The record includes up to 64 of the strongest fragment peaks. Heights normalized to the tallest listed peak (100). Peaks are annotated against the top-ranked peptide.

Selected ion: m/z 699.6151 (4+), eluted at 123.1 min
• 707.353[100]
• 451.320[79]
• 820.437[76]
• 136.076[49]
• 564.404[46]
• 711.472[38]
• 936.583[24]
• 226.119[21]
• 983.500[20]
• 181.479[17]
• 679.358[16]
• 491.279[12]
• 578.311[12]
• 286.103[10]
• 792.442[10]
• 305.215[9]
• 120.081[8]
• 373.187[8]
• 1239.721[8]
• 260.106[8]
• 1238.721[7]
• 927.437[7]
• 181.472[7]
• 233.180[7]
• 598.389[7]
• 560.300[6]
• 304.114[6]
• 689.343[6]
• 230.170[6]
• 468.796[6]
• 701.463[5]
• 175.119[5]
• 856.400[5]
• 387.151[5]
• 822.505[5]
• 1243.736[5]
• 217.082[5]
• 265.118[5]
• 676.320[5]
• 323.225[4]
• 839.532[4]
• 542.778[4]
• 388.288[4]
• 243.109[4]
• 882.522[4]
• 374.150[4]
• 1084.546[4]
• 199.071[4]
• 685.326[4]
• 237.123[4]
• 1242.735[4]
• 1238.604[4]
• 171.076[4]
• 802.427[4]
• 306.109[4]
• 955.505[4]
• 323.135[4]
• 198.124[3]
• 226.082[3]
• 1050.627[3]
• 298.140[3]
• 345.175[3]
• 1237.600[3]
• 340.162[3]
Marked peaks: b(4)+ (707.353), y(1)+ (451.320), b(5)+ (820.437), Imm-Y (136.076), y(2)+ (564.404), y(3)+ (711.472), y(5)+ (936.583), int. PQ (226.119), b(6)+ (983.500), a(4)+ (679.358), b(2)+ (491.279), b(3)+ (578.311), int. TSD-H2O (286.103), a(5)+ (792.442), tag ion (305.215), Imm-F (120.081), int. PQF (373.187), int. MQ (260.106), b(3)-H2O+ (560.300), int. TSD (304.114), b(4)-H2O+ (689.343), y(5)++ (468.796), y(4)-NH3+ (822.505), int. ES (217.082), int. YT (265.118), y(4)+ (839.532), int. QN (243.109), int. MQN (374.150), b(7)+ (1084.546), int. ES-H2O (199.071), int. YT-CO (237.123), b(5)-H2O+ (802.427), a(6)+ (955.505), int. PQ-CO (198.124), y(6)+ (1050.627), int. QNP (340.162)
Best candidate: (tmtpro)-GESELYTSDTVMQNPQFIK(tmtpro)
Conf.: high
PTMs: a TMTpro tag on the N-terminus and a TMTpro tag on K19 | Elemental formula: C111[13C]14H197N25[15N]4O40S | Calculated mass: 2794.4344 Da | Matched intensity: 81% | Bond coverage: 12 of 18 | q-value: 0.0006 | Precursor neutral mass: 2794.431 Da

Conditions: The study covers Homo sapiens and Mus musculus. Experimental condition: run type: fraction series; material: hippocampus; tmt channels: wild type and Crbn knockout mice (4 each); fraction: 4. The protein sample was treated with trypsin for digestion. Peptides were fragmented with HCD and the spectra were recorded on Orbitrap Eclipse.